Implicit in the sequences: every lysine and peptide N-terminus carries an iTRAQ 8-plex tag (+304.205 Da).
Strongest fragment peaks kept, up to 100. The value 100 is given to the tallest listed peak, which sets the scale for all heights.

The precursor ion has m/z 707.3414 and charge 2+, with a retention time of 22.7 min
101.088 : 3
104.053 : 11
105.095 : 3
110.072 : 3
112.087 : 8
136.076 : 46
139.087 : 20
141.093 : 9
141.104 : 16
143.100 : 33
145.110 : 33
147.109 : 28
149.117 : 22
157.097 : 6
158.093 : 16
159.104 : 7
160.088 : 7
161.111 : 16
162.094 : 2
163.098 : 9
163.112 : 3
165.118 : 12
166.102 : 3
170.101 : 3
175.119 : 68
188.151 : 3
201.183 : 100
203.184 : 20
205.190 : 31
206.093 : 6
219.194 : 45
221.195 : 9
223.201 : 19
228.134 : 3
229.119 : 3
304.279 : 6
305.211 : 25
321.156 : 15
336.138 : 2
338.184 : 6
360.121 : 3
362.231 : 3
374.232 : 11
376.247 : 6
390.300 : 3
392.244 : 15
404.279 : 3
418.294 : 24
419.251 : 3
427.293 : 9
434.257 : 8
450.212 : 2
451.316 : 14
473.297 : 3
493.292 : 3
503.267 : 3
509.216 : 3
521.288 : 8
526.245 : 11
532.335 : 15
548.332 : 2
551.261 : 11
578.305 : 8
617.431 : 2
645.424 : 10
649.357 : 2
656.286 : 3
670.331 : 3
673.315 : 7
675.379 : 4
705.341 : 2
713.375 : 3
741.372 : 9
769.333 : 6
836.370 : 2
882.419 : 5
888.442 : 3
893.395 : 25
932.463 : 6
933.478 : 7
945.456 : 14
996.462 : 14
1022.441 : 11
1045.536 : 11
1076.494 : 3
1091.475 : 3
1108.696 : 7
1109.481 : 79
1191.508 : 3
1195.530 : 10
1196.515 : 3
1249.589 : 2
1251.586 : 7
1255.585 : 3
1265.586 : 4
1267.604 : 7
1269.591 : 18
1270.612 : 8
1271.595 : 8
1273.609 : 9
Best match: SEGYFGMYR
How sure: firm
Calculated monoisotopic mass: 1412.6701 Da
Error: -1.3 ppm
Intensity explained: 28%
Neutral mass: 1412.668 Da
Stretches of unproven order: none
Matched peaks: {"y1": 175.119, "y2": 338.184, "y4": 526.245, "y5": 673.315, "y6": 836.370, "y7": 893.395, "y8": 1022.441, "b1": 392.244, "b2": 521.288, "b3": 578.305, "b4": 741.372, "b5": 888.442, "b6": 945.456, "b7": 1076.494, "y1-17": 158.093, "y2-17": 321.156, "y4-17": 509.216, "y5-17": 656.286, "b2-18": 503.267, "a2": 493.292, "a4": 713.375, "internal FGM": 336.138, "imm(M)": 104.053, "imm(R-17)": 112.087, "imm(Y)": 136.076, "intact tag": 305.211}

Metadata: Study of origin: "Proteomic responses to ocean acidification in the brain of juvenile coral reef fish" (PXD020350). The sample was obtained from Acanthochromis polyacanthus. Recorded for this sample: material: whole brain; time: juvenile, 5 weeks old; extract: protein, tryptic peptides, SCX fractionated; mixed channels: control and elevated CO2 (short-term, long-term, inter-generational) for sensitive and tolerant parental phenotypes. The proteins were cleaved with trypsin. The mass spectrometer used for acquisition was Q Exactive HF.